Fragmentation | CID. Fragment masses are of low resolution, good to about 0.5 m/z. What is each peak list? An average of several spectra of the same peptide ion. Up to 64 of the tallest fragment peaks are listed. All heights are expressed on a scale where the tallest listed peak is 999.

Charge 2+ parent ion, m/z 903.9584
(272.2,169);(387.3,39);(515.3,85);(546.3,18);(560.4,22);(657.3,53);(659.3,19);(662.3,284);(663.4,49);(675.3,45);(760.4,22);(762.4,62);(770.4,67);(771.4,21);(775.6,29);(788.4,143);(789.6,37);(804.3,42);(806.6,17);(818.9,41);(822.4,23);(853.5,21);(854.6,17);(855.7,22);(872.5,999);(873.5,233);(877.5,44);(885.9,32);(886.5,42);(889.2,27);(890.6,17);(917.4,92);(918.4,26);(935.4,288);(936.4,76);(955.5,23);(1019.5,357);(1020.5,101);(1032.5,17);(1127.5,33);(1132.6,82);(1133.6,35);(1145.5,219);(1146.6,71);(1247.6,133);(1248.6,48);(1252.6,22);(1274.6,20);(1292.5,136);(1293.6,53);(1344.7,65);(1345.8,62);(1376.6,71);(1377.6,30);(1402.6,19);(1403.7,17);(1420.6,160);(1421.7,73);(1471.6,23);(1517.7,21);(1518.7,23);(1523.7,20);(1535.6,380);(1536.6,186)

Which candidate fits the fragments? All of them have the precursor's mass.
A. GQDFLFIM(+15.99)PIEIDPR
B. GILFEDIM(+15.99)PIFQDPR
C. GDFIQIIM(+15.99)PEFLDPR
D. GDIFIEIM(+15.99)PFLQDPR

B
How many b and y ions match? 4 for A, 22 for B, 7 for C and 15 for D.

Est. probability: 99%
Fragment matches: y2 at 272.2; y3 at 387.3; y4 at 515.3; y5 at 662.3; y7 at 872.5; y8 at 1019.5; y9 at 1132.6; y10 at 1247.6; y11 at 1376.6; y12 at 1523.7; y12^2+ at 762.4; y13^2+ at 818.9; b5 at 560.4; b6 at 675.3; b7 at 788.4; b8 at 935.4; b9 at 1032.5; b10 at 1145.5; b11 at 1292.5; b12 at 1420.6; b13 at 1535.6; b6-18 at 657.3; b7-18 at 770.4; b8-18 at 917.4; b10-18 at 1127.5; b11-18 at 1274.6; b12-18 at 1402.6; b13-18 at 1517.7; b13-17 at 1518.7; a7 at 760.4; y5 isotope at 663.4; b7 isotope at 789.6; y7 isotope at 873.5; b8-18 isotope at 918.4; b8 isotope at 936.4; y8 isotope at 1020.5; y9 isotope at 1133.6; b10 isotope at 1146.6; y10 isotope at 1248.6; b11 isotope at 1293.6; y11 isotope at 1377.6; b12 isotope at 1421.7; b13 isotope at 1536.6